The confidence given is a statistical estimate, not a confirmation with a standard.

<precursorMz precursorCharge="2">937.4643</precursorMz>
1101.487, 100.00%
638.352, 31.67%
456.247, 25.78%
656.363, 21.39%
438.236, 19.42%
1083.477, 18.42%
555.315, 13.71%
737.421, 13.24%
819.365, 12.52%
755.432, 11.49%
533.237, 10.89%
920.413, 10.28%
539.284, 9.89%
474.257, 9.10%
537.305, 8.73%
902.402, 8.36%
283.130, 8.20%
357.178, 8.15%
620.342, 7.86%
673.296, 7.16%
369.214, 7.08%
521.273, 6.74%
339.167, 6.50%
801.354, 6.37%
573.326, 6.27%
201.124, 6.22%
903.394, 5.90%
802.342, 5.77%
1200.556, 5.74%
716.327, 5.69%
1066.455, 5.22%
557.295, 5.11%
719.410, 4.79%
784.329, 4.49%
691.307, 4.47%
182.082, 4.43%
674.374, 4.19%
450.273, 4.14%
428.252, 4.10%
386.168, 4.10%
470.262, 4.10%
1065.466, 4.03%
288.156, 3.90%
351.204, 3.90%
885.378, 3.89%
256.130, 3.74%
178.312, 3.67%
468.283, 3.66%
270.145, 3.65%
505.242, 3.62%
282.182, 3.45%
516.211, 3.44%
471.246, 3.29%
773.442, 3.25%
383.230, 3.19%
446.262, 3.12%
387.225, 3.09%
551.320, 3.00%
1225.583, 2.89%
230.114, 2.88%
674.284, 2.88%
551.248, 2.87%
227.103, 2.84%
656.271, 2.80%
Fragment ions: y1+ = 182.082, y2+ = 283.130, y6+ = 716.327, y10+ = 1101.487, y11+ = 1200.556, b2+ = 201.124, b3+ = 288.156, b5+ = 474.257, b6+ = 573.326, b7+ = 674.374, b8+ = 773.442, y5-H2O+ = 551.248, y10-H2O+ = 1083.477, b3-H2O+ = 270.145, b4-H2O+ = 357.178, b5-H2O+ = 456.247, b6-H2O+ = 555.315, b7-H2O+ = 656.363, b8-H2O+ = 755.432, a5+ = 446.262, int(TQ) = 230.114, int(PSSN) = 386.168, int(LSSV) = 387.225, int(PSSNF) = 533.237
Proposed peptide: SLSSVVTVPSSNFGTQTY (almost certain, 99%)
Mods: none
Molecular formula: C82H128N20O30
Bond coverage: 9 of 17
Organism: Homo sapiens
Order not fixed by the main ion series: S1-L2, S4-V5, P9-N12, F13-Q16

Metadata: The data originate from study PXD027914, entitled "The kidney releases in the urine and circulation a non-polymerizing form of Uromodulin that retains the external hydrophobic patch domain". This one is from Homo sapiens. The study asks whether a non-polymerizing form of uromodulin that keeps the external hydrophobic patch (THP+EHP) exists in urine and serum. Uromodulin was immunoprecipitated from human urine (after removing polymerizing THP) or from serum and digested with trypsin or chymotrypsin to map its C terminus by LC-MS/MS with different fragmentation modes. The sample: method: Orbitrap Fusion Lumos, chymotrypsin digest, EThcD. The proteins were cleaved with chymotrypsin. Fragmented by HCD.